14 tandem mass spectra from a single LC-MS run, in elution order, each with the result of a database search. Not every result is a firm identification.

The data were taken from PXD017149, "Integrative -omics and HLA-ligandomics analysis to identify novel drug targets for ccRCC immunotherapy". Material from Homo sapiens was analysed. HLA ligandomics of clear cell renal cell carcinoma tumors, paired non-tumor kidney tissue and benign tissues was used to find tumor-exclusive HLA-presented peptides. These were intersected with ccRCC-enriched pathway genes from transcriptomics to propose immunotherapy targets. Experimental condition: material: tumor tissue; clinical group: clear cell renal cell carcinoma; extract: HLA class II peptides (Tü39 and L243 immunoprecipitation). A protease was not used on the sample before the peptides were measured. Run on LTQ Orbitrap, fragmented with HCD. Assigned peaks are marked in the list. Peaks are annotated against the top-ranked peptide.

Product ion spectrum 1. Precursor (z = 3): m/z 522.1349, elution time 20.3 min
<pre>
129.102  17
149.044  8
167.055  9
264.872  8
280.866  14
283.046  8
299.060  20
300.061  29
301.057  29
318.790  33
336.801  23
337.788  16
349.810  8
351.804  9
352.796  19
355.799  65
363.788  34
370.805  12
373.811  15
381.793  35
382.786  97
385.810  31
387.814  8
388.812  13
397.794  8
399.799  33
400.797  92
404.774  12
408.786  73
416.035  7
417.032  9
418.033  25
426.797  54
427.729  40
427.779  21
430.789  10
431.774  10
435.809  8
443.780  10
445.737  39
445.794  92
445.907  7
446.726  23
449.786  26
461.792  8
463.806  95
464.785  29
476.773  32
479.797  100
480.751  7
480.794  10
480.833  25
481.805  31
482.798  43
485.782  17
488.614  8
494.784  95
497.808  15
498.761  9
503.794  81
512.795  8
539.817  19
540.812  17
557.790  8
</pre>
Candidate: unidentified

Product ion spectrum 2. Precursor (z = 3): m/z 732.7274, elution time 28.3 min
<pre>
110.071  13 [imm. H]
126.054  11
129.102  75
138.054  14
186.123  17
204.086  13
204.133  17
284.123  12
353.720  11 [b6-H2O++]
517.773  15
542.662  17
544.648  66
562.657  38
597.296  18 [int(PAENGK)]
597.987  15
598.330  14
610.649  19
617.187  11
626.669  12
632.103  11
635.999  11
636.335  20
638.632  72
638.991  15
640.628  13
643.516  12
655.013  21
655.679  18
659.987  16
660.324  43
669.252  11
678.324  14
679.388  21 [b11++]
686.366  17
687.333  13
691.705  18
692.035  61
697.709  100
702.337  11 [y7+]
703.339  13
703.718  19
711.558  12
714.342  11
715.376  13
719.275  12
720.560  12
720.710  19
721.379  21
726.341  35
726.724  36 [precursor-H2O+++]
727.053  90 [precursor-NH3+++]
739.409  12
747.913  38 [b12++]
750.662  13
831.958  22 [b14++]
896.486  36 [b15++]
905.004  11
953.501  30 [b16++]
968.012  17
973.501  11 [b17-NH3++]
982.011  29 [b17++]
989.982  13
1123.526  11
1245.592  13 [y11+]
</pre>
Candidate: QRTPKIQVYSRHPAENGKS, strong, 90%
Modified residues: none
Explained intensity: 26%
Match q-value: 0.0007
Residues whose order the peaks leave open: Q1-V8, Y9-R11, P13-A14, K18-S19

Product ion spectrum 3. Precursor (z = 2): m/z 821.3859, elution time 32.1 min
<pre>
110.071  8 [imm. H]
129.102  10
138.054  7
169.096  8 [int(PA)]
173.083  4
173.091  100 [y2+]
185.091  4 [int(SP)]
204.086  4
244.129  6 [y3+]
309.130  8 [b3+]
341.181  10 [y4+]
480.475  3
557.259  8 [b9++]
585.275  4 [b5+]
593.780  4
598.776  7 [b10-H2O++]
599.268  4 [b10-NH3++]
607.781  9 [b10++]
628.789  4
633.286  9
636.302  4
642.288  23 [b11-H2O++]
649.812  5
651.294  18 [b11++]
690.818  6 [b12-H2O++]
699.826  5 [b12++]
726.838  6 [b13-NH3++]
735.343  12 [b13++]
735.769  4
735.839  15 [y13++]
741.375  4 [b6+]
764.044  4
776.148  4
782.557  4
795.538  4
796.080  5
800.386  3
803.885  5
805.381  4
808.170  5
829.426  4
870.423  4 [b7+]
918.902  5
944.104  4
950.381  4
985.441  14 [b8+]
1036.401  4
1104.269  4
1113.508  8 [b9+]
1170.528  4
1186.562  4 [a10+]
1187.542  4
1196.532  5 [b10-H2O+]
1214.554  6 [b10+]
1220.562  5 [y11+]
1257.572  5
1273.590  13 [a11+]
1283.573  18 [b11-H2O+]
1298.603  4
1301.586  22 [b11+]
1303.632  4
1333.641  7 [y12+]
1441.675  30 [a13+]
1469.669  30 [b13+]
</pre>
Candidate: NGHLYREDQTSPAPG, very strong, 99%
Modified residues: none
Explained intensity: 76%
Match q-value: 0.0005
Residues whose order the peaks leave open: N1-G2, P14-G15

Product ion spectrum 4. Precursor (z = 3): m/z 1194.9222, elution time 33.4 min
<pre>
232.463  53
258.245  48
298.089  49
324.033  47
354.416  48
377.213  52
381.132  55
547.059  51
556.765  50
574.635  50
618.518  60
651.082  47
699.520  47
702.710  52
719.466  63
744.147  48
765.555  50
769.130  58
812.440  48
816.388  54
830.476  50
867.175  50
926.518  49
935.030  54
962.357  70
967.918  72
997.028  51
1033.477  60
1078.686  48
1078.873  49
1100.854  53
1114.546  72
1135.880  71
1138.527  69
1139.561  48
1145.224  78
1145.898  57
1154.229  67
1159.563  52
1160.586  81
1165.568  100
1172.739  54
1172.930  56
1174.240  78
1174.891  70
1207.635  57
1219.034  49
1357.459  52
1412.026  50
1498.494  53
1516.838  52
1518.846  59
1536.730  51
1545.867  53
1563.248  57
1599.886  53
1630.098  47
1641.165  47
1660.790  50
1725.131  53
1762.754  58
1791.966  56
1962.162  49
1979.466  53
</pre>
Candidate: no confident match

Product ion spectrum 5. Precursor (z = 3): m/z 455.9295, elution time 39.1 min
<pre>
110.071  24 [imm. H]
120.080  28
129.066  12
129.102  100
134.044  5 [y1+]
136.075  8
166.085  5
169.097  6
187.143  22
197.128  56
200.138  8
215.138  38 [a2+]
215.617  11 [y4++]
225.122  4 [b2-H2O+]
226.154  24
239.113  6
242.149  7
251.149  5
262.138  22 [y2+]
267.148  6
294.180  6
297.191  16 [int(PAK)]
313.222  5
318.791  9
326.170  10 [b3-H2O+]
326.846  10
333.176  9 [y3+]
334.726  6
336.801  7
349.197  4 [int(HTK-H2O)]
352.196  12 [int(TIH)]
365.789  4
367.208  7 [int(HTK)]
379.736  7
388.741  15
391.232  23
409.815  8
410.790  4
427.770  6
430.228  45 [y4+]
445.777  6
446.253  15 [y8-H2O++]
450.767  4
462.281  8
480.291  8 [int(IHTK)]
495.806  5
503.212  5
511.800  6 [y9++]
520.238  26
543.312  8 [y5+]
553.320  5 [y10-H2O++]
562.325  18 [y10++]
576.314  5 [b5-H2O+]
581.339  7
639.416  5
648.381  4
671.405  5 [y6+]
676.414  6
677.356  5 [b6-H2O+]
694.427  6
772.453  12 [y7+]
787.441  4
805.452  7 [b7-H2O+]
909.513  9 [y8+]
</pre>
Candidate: EITIHTKLPAKD, very strong, 99%
Modified residues: none
Explained intensity: 39%
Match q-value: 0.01
Residues whose order the peaks leave open: E1-I2

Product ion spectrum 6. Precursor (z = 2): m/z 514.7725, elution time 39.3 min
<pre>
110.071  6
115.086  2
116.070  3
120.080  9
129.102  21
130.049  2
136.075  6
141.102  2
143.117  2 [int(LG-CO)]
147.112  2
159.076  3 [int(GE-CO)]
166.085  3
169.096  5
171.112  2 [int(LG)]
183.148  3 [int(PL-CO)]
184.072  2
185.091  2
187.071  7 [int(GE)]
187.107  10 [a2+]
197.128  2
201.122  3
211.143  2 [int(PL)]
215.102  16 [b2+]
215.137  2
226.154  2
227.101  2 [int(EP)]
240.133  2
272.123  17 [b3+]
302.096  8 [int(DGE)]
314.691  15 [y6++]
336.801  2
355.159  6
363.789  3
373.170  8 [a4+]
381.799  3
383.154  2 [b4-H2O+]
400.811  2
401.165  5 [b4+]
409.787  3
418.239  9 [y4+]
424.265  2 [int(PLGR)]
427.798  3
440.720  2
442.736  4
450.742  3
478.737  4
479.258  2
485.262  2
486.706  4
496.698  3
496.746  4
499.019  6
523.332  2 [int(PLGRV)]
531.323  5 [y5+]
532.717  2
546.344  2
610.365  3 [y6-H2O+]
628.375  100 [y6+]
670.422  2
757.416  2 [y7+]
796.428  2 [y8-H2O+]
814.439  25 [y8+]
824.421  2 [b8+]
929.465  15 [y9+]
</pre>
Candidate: VDGEPLGRVS, strong, 90%
Modified residues: none
Explained intensity: 67%
Residues whose order the peaks leave open: G7-R8, V9-S10

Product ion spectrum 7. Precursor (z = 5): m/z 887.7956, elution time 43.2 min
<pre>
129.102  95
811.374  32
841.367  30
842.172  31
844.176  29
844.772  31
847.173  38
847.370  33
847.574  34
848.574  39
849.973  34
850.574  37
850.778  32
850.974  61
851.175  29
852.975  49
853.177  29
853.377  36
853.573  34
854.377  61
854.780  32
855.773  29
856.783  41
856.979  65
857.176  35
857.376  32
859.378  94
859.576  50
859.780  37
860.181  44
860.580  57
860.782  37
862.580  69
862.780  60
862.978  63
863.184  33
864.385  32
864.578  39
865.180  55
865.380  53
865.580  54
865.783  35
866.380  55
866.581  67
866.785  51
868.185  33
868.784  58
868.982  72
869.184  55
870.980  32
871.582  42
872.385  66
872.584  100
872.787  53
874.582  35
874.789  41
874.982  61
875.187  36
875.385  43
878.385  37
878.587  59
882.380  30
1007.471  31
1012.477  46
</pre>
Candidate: no peptide assigned

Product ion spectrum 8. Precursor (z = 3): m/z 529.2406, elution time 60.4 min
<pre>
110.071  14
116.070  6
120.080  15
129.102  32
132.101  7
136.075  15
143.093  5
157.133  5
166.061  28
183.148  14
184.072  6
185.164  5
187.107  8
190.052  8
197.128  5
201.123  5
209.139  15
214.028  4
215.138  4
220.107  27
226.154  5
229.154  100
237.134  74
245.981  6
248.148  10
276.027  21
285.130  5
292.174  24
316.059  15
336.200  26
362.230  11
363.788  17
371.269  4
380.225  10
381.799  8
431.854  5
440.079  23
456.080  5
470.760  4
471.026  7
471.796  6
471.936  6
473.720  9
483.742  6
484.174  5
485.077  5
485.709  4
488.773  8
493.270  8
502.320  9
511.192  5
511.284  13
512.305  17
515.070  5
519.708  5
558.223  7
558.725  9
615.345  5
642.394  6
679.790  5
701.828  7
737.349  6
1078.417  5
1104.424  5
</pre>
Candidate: not identified

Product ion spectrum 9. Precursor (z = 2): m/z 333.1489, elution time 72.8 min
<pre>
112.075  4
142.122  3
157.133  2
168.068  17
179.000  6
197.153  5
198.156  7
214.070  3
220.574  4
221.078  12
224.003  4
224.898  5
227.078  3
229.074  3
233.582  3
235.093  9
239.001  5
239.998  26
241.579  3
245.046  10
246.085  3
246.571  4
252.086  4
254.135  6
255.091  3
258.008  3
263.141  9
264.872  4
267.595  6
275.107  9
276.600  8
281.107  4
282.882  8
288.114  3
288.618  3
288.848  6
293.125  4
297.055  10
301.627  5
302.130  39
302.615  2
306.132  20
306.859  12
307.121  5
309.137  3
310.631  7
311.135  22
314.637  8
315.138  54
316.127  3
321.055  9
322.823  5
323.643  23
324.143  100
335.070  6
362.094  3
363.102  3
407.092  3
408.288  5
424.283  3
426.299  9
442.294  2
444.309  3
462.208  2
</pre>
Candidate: none found

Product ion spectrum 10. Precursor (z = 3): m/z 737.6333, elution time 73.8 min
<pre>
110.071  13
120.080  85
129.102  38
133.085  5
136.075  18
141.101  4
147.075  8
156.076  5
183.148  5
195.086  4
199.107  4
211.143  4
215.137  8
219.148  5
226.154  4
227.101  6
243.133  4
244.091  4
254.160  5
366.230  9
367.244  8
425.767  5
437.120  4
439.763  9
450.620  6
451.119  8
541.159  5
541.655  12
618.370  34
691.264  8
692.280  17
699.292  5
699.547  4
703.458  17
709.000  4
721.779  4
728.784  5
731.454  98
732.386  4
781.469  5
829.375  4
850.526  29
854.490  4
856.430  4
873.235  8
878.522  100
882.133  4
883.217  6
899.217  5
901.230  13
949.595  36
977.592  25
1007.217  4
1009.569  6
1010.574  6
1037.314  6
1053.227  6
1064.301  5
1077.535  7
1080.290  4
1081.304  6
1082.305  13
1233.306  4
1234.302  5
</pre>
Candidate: none found

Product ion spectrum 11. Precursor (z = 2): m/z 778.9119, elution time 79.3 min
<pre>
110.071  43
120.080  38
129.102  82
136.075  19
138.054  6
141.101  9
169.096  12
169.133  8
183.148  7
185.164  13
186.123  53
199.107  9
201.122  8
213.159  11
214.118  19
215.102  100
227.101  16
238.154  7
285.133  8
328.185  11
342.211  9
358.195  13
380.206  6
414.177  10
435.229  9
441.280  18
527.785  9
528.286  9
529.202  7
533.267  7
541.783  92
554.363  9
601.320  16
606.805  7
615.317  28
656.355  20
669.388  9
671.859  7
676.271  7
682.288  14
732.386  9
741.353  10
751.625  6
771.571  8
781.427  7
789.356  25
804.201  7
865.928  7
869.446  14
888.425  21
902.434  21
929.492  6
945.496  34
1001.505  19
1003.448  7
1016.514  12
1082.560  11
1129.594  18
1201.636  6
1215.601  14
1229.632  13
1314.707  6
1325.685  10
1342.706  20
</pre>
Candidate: no confident match

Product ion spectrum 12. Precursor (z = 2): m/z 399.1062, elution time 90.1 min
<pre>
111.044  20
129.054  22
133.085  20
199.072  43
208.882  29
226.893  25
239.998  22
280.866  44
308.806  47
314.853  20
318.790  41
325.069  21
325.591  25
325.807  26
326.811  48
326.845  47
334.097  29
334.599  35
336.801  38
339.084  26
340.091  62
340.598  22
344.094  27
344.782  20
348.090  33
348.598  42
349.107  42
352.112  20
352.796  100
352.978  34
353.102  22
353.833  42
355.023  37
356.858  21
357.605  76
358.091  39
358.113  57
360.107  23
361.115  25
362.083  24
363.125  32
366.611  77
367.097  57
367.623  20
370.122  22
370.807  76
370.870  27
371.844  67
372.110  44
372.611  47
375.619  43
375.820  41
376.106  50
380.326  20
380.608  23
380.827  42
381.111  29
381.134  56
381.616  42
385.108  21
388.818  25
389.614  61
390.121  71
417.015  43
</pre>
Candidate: unassigned

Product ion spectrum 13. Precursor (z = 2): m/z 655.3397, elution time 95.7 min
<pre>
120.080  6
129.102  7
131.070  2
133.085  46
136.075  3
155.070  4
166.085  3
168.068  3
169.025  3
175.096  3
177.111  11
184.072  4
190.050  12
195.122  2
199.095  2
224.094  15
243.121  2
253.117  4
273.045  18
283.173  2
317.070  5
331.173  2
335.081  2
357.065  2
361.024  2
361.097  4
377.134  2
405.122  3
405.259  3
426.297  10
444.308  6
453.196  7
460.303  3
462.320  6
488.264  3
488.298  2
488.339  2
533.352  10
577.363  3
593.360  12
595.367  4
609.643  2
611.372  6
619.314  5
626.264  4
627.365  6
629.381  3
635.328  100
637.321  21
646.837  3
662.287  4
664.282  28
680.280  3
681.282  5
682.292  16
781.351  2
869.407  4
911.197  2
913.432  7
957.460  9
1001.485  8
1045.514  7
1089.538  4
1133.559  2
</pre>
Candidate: none found

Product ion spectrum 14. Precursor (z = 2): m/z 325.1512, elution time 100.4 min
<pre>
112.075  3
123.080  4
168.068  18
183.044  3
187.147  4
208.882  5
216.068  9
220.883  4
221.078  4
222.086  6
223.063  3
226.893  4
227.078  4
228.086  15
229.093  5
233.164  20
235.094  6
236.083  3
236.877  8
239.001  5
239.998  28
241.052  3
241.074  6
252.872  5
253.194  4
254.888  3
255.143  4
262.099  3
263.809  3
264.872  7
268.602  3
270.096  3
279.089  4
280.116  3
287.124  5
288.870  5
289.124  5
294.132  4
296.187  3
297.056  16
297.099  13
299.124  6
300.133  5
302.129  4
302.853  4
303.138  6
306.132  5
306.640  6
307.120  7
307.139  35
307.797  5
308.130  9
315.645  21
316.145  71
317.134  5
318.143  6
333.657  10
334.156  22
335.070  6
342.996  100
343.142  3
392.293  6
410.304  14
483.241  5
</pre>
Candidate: no reliable match